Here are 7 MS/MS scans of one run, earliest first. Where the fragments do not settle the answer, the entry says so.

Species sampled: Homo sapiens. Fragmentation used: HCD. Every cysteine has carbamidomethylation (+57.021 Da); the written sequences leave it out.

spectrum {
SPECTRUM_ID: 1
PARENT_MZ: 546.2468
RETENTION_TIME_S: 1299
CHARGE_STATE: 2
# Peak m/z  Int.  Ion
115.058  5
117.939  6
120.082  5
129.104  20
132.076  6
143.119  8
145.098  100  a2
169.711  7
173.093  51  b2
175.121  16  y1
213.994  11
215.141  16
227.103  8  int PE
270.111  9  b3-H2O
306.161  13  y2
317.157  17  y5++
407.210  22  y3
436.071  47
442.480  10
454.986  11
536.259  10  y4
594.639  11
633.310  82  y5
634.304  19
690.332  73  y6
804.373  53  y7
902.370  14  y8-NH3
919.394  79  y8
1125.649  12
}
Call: TADNGPETMR
Confidence: 0.99
Precursor mass error: +7.1 ppm
Backbone bonds with an ion: 8 of 9
Protein match: Arylsulfatase A (ARSA, P15289)
Neutral mass: 1090.479 Da

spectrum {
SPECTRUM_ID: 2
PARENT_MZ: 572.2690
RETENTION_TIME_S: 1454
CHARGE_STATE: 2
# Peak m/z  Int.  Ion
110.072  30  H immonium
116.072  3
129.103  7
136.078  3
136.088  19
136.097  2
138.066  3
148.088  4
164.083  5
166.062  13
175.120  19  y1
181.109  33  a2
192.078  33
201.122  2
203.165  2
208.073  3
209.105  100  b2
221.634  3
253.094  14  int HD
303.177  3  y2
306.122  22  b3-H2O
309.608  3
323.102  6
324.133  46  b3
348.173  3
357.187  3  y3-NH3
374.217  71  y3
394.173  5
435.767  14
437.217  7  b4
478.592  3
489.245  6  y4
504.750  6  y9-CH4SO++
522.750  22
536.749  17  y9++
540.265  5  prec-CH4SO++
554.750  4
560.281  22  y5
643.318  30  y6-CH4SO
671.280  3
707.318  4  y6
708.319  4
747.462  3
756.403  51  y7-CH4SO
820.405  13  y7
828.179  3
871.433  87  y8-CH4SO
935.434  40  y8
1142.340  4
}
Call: AHDLM[Oxidation]ADAQR
Confidence: 0.99
Precursor mass error: +8.4 ppm
Backbone bonds with an ion: 9 of 9
Protein match: Arylsulfatase A (ARSA, P15289)
Neutral mass: 1142.523 Da

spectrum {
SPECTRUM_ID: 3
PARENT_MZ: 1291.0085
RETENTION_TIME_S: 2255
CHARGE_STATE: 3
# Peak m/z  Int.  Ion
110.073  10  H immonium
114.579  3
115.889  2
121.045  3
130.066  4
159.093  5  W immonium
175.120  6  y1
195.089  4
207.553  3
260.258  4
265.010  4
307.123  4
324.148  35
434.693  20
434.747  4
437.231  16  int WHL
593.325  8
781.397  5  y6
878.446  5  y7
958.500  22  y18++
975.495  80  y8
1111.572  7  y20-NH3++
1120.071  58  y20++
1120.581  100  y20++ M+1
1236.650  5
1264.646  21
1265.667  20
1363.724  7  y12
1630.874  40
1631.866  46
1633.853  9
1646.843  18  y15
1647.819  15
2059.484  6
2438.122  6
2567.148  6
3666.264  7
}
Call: [Carbamyl]-AEVLAARGYLTGMAGKWHLGVGPEGAFLPPHQGFHR
Confidence: 0.60
Next best: something unlisted, 0.40
Neutral mass: 3870.004 Da

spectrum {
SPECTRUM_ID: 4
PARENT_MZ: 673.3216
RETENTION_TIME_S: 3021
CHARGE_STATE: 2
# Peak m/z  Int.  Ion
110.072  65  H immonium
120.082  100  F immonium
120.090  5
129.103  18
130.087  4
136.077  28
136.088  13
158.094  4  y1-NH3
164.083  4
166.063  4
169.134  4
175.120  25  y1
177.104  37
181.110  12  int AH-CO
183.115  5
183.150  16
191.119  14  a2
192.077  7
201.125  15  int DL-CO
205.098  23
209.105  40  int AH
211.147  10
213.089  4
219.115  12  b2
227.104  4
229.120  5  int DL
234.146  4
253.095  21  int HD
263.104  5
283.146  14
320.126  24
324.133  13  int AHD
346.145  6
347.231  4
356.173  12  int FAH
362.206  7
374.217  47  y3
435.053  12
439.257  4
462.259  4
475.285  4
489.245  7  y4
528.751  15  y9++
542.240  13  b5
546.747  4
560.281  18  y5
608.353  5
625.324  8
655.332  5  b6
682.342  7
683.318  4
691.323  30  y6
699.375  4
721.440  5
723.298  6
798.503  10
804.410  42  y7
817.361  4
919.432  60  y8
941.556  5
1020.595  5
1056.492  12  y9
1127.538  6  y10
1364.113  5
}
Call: AFAHDLMADAQR
Confidence: 0.99
Precursor mass error: +3.1 ppm
Backbone bonds with an ion: 9 of 11
Protein match: Arylsulfatase A (ARSA, P15289)
Neutral mass: 1344.629 Da

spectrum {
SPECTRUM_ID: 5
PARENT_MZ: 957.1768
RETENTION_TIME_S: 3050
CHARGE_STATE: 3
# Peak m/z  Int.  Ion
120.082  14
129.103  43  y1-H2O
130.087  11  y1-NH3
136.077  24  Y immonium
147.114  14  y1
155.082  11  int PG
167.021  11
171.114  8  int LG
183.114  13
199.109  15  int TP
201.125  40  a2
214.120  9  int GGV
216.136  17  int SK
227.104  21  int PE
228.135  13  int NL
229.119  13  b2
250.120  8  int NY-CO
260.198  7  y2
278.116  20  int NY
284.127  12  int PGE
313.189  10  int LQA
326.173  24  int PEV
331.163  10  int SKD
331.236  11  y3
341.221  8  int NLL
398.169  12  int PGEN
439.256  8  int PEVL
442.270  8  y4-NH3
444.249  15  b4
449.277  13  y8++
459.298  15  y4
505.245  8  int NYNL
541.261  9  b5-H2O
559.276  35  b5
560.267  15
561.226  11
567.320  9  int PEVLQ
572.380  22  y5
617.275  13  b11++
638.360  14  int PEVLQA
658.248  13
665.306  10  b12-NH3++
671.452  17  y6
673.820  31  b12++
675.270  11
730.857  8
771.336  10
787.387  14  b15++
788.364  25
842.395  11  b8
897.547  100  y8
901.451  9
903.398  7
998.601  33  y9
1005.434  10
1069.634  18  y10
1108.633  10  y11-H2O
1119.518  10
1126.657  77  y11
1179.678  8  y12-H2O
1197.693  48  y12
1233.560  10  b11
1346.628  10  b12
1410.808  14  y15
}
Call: DLSKDPGENYNLLGGVAGATPEVLQALK
Confidence: 0.99
Precursor mass error: +7.5 ppm
Backbone bonds with an ion: 19 of 27
Protein match: Arylsulfatase A (ARSA, P15289)
Neutral mass: 2868.509 Da

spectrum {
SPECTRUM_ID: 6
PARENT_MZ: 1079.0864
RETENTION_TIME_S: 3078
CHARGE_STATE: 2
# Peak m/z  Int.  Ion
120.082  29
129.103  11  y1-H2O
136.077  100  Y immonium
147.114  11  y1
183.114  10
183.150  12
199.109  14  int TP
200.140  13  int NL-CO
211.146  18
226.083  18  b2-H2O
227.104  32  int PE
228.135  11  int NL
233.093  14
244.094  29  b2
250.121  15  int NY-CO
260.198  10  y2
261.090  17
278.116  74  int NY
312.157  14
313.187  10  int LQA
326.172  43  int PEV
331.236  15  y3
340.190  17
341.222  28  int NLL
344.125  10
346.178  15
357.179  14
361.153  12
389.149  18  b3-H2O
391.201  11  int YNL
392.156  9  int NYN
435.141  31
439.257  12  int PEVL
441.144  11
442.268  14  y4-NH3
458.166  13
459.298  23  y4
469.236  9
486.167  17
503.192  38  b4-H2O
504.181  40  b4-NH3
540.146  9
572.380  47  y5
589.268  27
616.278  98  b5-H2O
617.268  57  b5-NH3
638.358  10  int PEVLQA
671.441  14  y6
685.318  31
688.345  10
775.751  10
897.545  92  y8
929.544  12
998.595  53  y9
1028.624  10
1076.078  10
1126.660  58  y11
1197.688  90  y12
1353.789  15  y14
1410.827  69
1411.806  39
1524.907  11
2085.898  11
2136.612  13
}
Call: ENYNLLGGVAGATPEVLQALK
Confidence: 0.99
Precursor mass error: +4.9 ppm
Backbone bonds with an ion: 12 of 20
Protein match: Arylsulfatase A (ARSA, P15289)
Neutral mass: 2156.158 Da

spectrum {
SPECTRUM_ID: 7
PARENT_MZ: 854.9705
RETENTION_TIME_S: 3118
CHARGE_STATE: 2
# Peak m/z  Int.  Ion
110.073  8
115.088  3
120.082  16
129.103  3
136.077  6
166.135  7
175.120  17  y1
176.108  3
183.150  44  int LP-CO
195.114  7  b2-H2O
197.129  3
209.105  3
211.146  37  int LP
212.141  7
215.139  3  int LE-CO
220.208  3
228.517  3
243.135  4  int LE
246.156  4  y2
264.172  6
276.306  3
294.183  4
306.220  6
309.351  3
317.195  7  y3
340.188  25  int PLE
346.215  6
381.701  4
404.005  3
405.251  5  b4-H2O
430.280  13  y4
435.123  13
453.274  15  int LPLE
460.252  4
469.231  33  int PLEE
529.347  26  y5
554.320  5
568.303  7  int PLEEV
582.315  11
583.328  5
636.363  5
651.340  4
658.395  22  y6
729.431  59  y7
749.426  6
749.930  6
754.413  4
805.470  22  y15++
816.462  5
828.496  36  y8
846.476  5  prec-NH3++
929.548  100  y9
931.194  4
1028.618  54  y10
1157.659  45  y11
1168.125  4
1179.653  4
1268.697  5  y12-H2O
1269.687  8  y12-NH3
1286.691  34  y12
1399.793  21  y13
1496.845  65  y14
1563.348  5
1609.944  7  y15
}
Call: [Acetyl]-GLPLEEVTVAEVLAAR
Confidence: 0.90
Precursor mass error: -8.3 ppm
Backbone bonds with an ion: 15 of 15
Protein match: Arylsulfatase A (ARSA, P15289)
Neutral mass: 1707.926 Da